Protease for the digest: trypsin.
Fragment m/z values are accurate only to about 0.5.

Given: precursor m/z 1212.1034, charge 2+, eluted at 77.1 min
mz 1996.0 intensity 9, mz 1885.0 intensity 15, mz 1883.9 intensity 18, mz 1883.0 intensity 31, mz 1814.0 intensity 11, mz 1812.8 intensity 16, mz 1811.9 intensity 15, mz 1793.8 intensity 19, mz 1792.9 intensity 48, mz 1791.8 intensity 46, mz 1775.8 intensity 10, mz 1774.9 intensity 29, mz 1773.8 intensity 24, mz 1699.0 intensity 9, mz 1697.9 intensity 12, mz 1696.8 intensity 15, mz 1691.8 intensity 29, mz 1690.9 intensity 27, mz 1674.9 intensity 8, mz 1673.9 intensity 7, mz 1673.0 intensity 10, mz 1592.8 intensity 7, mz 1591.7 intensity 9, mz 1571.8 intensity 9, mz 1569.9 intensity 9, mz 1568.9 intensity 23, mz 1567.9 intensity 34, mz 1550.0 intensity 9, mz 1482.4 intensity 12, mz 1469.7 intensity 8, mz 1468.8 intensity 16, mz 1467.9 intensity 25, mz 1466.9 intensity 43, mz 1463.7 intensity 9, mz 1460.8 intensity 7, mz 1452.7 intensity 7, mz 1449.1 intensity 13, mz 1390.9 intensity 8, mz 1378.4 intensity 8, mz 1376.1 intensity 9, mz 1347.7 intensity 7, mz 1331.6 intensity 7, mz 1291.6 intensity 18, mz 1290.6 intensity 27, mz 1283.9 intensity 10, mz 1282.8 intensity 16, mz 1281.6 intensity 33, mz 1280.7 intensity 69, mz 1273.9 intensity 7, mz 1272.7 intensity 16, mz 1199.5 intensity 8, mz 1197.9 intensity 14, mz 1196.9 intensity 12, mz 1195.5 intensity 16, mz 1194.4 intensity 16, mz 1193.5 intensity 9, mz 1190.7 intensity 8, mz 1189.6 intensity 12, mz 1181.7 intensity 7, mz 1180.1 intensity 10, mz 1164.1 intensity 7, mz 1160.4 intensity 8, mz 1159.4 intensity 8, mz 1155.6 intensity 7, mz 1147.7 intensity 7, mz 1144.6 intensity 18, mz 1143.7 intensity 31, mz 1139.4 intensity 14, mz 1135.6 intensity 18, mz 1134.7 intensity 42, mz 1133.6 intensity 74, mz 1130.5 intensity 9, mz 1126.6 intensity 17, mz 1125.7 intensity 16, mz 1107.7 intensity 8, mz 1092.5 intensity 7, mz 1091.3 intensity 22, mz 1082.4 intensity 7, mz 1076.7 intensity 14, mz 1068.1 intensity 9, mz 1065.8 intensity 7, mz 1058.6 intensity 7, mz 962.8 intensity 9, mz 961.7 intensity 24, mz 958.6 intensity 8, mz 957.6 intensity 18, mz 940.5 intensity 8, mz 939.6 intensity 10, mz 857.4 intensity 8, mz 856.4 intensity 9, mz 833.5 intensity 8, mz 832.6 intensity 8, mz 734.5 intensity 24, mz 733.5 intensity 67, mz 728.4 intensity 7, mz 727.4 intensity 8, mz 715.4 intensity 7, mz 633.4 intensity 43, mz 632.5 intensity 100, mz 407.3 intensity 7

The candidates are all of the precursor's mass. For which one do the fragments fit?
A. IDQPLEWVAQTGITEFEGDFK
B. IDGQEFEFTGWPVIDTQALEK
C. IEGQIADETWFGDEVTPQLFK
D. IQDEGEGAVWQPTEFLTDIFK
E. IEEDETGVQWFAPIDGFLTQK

C (IEGQIADETWFGDEVTPQLFK). Matched b and y ions by option: 2 for A, 2 for B, 25 for C, 4 for D and 2 for E.

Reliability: 0.90
Marked peaks: 407.3 is y3, 632.5 is y5, 733.5 is y6, 832.6 is y7, 961.7 is y8, 1076.7 is y9, 1133.6 is y10, 1280.7 is y11, 1466.9 is y12, 1567.9 is y13, 1696.8 is y14, 1811.9 is y15, 1883.0 is y16, 1996.0 is y17, 1091.3 is y19(2+), 1155.6 is y20(2+), 727.4 is b7, 856.4 is b8, 957.6 is b9, 1143.7 is b10, 1290.6 is b11, 1347.7 is b12, 1591.7 is b14, 1690.9 is b15, 1791.8 is b16, 715.4 is y6-18, 1058.6 is y9-18, 1125.7 is b10-18, 1126.6 is b10-17, 1272.7 is b11-18, 1774.9 is b16-17, 633.4 is y5 iso1, 734.5 is y6 iso1, 958.6 is b9 iso1, 962.8 is y8 iso1, 1134.7 is y10 iso1, 1144.6 is b10 iso1, 1281.6 is y11 iso1, 1291.6 is b11 iso1, 1467.9 is y12 iso1, 1568.9 is y13 iso1, 1592.8 is b14 iso1, 1691.8 is b15 iso1, 1697.9 is y14 iso1, 1775.8 is b16-17 iso1, 1792.9 is b16 iso1, 1812.8 is y15 iso1, 1883.9 is y16 iso1